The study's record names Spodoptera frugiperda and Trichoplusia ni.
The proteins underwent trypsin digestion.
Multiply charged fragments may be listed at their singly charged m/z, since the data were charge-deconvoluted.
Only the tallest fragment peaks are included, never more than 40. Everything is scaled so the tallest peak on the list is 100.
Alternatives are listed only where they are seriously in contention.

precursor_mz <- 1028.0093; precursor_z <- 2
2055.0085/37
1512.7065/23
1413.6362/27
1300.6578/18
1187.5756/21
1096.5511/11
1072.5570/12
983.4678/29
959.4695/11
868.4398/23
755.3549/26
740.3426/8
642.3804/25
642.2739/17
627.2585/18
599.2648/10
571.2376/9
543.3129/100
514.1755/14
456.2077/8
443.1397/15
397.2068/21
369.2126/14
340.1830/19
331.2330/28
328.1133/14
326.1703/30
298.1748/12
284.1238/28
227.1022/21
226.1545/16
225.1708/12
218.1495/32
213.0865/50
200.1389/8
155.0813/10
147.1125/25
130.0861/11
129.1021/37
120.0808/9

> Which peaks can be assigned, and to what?
129.1021 [y1-18]; 130.0861 [y1-17]; 147.1125 [y1]; 200.1389 [y2-18]; 213.0865 [int PD]; 218.1495 [y2]; 226.1545 [b2]; 326.1703 [int PDI]; 328.1133 [int PDD]; 331.2330 [y3]; 397.2068 [int PDIA]; 443.1397 [int PDDD]; 456.2077 [b4]; 514.1755 [int PDDDA]; 543.3129 [y5]; 571.2376 [b5]; 627.2585 [int PDDDAL]; 642.2739 [b6]; 642.3804 [y6]; 755.3549 [b7]; 868.4398 [b8]; 959.4695 [y9]; 983.4678 [b9]; 1072.5570 [y10]; 1096.5511 [b10]; 1187.5756 [y11]; 1300.6578 [y12]; 1413.6362 [b13]; 1512.7065 [b14]; 2055.0085 [p]

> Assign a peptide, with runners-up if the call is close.
KPDDDALIDLSDDVPDIAK 0.99

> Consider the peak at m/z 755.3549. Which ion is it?
m/z 755.3549: b7, the first 7 residues (KPDDDAL), charge 1+.

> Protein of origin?
Target of Myb protein 1 isoform X1 (LOC118272648, A0A9R0DM44, Spodoptera frugiperda), residues 379 to 397; it is shared, with other genes numbering 1.

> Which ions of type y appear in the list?
y1, y2, y3, y5, y6, y9, y10, y11 and y12.

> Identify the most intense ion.
m/z 543.3129 represents y5, namely the last 5 residues (PDIAK), charge 1+.